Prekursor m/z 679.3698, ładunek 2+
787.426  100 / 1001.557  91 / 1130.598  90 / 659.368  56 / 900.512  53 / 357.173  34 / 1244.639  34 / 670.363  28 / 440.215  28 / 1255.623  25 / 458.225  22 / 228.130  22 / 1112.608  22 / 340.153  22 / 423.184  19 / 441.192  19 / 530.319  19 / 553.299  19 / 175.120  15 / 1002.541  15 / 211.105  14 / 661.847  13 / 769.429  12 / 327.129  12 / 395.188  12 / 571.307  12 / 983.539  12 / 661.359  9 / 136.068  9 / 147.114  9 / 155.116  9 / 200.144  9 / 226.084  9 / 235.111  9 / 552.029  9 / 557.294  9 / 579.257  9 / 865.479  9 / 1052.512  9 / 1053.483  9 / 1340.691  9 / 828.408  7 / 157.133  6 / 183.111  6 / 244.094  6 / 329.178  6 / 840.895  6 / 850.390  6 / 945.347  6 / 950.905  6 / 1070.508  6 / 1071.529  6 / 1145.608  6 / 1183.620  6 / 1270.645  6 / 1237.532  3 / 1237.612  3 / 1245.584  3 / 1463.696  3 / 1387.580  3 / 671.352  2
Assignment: LNETLQEELIR (99%)
Chemical formula: C58H100N16O21
Precursor mass error: +0.1 ppm
Explained intensity: 73%
Bonds covered: 8 of 10
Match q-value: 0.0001
From protein: Serine/threonine protein phosphatase 2A regulatory subunit (CEY00_Acc25401, A0A2R6PYS4)
Residues: 130-140
Species: Actinidia chinensis
Precursor neutral mass: 1356.725 Da
Order not fixed by the main ion series: E8-I10
Fragment annotation: 175.120 [y(1)], 211.105 [b(2)-NH3], 228.130 [b(2)], 244.094 [internal NE], 329.178 [a(3)], 340.153 [b(3)-NH3], 357.173 [b(3)], 440.215 [b(4)-H2O], 441.192 [b(4)-NH3], 458.225 [b(4)], 530.319 [y(4)], 553.299 [b(5)-H2O], 557.294 [y(9)-NH3++], 571.307 [b(5)], 659.368 [y(5)], 670.363 [precursor-H2O++], 769.429 [y(6)-H2O], 787.426 [y(6)], 828.408 [b(7)], 900.512 [y(7)], 983.539 [y(8)-H2O], 1001.557 [y(8)], 1052.512 [b(9)-H2O], 1112.608 [y(9)-H2O], 1130.598 [y(9)], 1183.620 [b(10)], 1244.639 [y(10)]

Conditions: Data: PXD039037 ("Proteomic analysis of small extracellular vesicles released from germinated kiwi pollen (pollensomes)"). Sample organism: Actinidia chinensis. Experimental condition: material: extracellular vesicles from pollen; treatment: germinated pollen; medium: germination medium (10% sucrose, boric acid, calcium nitrate). Enzyme: trypsin. Instrument used: TripleTOF 6600.